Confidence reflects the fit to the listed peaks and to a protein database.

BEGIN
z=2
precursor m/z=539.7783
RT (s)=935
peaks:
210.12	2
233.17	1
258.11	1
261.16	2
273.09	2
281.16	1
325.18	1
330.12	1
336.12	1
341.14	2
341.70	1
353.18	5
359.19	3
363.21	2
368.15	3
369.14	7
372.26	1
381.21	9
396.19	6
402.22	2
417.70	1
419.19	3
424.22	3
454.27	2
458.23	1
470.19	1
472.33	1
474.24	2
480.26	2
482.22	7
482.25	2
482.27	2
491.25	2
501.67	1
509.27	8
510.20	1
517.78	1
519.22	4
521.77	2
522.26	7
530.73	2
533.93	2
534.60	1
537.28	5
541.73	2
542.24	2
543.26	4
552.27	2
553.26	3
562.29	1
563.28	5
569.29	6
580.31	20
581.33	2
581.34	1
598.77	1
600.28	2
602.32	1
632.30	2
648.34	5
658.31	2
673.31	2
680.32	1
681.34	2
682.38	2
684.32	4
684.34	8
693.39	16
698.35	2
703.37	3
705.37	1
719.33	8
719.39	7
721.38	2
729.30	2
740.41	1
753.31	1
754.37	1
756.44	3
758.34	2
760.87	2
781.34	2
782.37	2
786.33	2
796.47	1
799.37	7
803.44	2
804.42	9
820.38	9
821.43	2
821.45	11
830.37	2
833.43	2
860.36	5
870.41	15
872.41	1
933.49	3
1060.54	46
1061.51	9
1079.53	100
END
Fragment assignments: y3 (381.21) | y4 (509.27) | y5 (580.31) | y6 (693.39) | y7 (821.45) | b2 (258.11) | b6 (698.35) | y4-18 (491.25) | y5-18 (562.29) | y5-17 (563.28) | y7-18 (803.44) | y7-17 (804.42) | y7-18(2+) (402.22) | y8-17 (933.49) | b3-18 (368.15) | b3-17 (369.14) | b4-17 (482.22) | b5-18 (552.27) | b5-17 (553.26) | b6-18 (680.32)
Top hit: QEQLAQFSK
Estimated confidence: confident
Calculated monoisotopic mass: 1077.5455 Da; Error: -3.2 ppm; Cleavages seen: 5 of 8; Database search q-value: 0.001; Source protein: Tetratricopeptide repeat protein (Amuc_1443, B2UKZ2); Position in protein: 313-321; Order not fixed by the main ion series: Q1-E2, F7-K9

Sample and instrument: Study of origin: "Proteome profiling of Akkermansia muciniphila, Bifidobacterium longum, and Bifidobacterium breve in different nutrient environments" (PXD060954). The sample under study is from Akkermansia muciniphila ATCC BAA-835. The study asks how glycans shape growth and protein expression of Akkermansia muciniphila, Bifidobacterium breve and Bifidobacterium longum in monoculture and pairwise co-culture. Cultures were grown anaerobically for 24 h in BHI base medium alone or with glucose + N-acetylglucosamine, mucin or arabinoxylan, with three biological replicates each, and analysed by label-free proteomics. Sample conditions: strain: ATCC BAA-835; treatment: monoculture; medium: BHI base medium; material: cell pellet; time: 24 h. Cleavage enzyme: trypsin. Run on timsTOF Pro.